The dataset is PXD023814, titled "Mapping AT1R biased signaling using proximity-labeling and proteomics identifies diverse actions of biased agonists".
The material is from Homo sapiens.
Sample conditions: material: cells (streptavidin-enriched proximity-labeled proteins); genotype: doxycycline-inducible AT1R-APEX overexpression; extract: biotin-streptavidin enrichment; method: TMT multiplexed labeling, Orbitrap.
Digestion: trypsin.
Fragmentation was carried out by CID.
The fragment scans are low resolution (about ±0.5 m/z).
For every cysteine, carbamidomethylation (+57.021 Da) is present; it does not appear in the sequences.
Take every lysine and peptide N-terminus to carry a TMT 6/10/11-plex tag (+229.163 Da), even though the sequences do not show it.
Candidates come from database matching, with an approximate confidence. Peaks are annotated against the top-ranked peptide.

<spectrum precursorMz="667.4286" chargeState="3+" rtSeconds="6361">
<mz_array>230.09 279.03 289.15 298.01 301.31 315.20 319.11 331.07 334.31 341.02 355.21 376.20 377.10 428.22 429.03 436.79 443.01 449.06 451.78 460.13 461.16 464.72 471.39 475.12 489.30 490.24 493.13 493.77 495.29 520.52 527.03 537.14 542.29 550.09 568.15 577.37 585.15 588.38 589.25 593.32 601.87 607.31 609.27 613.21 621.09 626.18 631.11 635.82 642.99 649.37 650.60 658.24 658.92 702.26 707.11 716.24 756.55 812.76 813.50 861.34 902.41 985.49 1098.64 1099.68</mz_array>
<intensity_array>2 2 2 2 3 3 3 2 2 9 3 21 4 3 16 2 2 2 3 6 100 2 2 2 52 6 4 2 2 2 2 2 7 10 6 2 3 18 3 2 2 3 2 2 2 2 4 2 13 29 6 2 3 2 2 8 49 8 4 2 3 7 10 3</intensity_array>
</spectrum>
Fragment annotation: 376.20 y1+, 377.10 y1+ 13C, 451.78 y5++, 489.30 y2+, 550.09 b8++, 588.38 y3+, 589.25 y3+ 13C, 642.99 b9++, 716.24 y4+, 756.55 b11++, 812.76 b12++, 902.41 y5+, 985.49 b7+, 1098.64 b8+, 1099.68 b8+ 13C
Best hit: PYLVLGLLWQVIK
Estimated probability: 0.99
Mass error: -0.0 ppm
Share of listed intensity explained: 43%
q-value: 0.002
Taxon: Homo sapiens
Residues whose order the peaks leave open: P1-L7